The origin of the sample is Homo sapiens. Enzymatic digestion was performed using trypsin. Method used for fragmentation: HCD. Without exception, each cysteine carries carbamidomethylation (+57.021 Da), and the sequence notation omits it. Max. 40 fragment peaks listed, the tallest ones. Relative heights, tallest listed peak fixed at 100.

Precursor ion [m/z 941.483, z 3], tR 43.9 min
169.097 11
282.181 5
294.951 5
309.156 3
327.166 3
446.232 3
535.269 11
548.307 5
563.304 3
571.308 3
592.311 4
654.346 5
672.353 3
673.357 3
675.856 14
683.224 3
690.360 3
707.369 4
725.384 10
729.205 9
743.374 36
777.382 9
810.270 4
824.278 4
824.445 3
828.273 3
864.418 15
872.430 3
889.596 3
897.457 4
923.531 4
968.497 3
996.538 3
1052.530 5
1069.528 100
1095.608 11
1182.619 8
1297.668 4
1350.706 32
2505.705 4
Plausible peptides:
#1 TAPTSTIAPGVVMASSPALPTQPAEEAAR at M+1 (highly likely, 90%)
Chemical formula: C121H201N33O42S; Cleavages seen: 10 of 28; Protein: Cyclic AMP-responsive element-binding protein 1 (CREB1, P16220); Organism: Homo sapiens; Precursor neutral mass: 2821.427 Da (M+1 peak); Residues the ladder does not order: T1-I7, A8-G10, M13-A14, P17-A18, P20-Q22, P23-E25, E26-R29
Explained peaks:
169.097 11 AP internal
282.181 5 IAP internal
294.951 5 n/a
309.156 3 PTQ-H2O internal
327.166 3 PTQ internal
446.232 3 y(4)+
535.269 11 y(10)++
548.307 5 n/a
563.304 3 n/a
571.308 3 PTSTIA internal
592.311 4 n/a
654.346 5 b(7)-H2O+
672.353 3 b(7)+
673.357 3 b(7)+ M+1
675.856 14 y(13)++
683.224 3 n/a
690.360 3 n/a
707.369 4 n/a
725.384 10 b(8)-H2O+
729.205 9 n/a
743.374 36 y(7)+
777.382 9 n/a
810.270 4 n/a
824.278 4 n/a
824.445 3 n/a
828.273 3 n/a
864.418 15 n/a
872.430 3 n/a
889.596 3 n/a
897.457 4 b(10)+
923.531 4 n/a
968.497 3 n/a
996.538 3 b(11)+
1052.530 5 n/a
1069.528 100 y(10)+
1095.608 11 b(12)+
1182.619 8 y(11)+
1297.668 4 b(14)+
1350.706 32 y(13)+
2505.705 4 n/a